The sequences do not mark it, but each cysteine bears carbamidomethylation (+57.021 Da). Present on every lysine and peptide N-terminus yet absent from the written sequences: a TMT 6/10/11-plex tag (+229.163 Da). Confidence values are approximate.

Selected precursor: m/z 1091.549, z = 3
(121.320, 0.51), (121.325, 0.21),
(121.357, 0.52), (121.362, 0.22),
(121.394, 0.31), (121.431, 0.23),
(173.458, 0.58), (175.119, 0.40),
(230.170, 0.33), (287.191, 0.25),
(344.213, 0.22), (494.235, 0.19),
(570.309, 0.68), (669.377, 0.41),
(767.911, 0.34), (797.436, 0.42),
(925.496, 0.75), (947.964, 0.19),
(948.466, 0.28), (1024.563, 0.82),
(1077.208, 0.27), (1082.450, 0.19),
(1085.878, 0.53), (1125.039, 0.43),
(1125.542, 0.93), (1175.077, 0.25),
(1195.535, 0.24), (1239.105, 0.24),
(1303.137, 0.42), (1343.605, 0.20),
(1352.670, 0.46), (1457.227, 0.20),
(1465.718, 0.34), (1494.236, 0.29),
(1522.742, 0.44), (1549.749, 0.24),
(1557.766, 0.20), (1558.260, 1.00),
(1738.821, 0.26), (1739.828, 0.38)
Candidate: GGPEVQQVPAGERPLWFICSGMGTQWR
Certainty: good
Mods: only the fixed ones | Chemical formula: C143[13C]4H223N40[15N]O40S2 | Calculated mass: 3271.6222 Da | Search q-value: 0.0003 | Source protein: Fatty acid synthase (FASN, P49327) | Location: 478-504
Ions assigned: 175.119 [y1], 1082.450 [y9], 1195.535 [y10], 1738.821 [y14], 947.964 [y15++], 1125.039 [y19++], 287.191 [b1], 344.213 [b2], 570.309 [b4], 669.377 [b5], 797.436 [b6], 925.496 [b7], 1024.563 [b8], 767.911 [b13++], 1549.749 [b26++], 1085.878 [precursor-NH3+++], 230.170 [tag ion], 948.466 [y15++ M+1], 1125.542 [y19++ M+1], 1739.828 [y14 M+1]

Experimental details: Derived from Homo sapiens. Sample conditions: material: sperm from semen; clinical group: normal. The protease used was trypsin. For these measurements the instrument was Orbitrap Fusion and fragmentation was done by HCD.